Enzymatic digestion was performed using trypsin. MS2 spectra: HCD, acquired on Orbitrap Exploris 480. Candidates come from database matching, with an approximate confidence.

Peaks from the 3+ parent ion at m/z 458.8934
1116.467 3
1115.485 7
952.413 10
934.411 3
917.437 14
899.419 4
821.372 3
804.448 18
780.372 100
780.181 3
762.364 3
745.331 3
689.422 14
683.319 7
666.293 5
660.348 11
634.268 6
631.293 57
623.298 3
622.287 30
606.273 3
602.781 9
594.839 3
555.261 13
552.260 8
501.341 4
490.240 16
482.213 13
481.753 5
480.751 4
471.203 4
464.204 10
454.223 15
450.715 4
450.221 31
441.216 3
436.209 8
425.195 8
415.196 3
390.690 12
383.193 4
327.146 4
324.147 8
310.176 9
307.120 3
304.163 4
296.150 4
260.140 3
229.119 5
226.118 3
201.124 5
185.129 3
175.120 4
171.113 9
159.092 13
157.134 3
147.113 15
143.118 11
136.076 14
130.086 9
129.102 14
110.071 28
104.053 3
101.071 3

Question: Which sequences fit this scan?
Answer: LGTWHPQGGMYK
Match probability: 0.99

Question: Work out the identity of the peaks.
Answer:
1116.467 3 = ?
1115.485 7 = ?
952.413 10 = ?
934.411 3 = ?
917.437 14 = y8
899.419 4 = ?
821.372 3 = ?
804.448 18 = ?
780.372 100 = y7
780.181 3 = ?
762.364 3 = ?
745.331 3 = ?
689.422 14 = ?
683.319 7 = y6
666.293 5 = y6-NH3
660.348 11 = ?
634.268 6 = internal PQGGMY
631.293 57 = y11++
623.298 3 = ?
622.287 30 = y11-H2O++
606.273 3 = b11-NH3++
602.781 9 = y10++
594.839 3 = ?
555.261 13 = y5
552.260 8 = y9++
501.341 4 = ?
490.240 16 = ?
482.213 13 = internal GTWH
481.753 5 = ?
480.751 4 = ?
471.203 4 = internal PQGGM
464.204 10 = ?
454.223 15 = ?
450.715 4 = ?
450.221 31 = ?
441.216 3 = y3
436.209 8 = ?
425.195 8 = internal TWH
415.196 3 = ?
390.690 12 = y7++
383.193 4 = ?
327.146 4 = ?
324.147 8 = internal WH
310.176 9 = y2
307.120 3 = ?
304.163 4 = ?
296.150 4 = internal WH-CO
260.140 3 = ?
229.119 5 = ?
226.118 3 = internal PQ
201.124 5 = ?
185.129 3 = ?
175.120 4 = ?
171.113 9 = b2
159.092 13 = immonium W
157.134 3 = ?
147.113 15 = y1
143.118 11 = a2
136.076 14 = immonium Y
130.086 9 = y1-NH3
129.102 14 = y1-H2O
110.071 28 = immonium H
104.053 3 = immonium M
101.071 3 = immonium Q

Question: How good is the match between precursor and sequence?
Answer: Computed m/z 458.8923, giving +2.4 ppm error.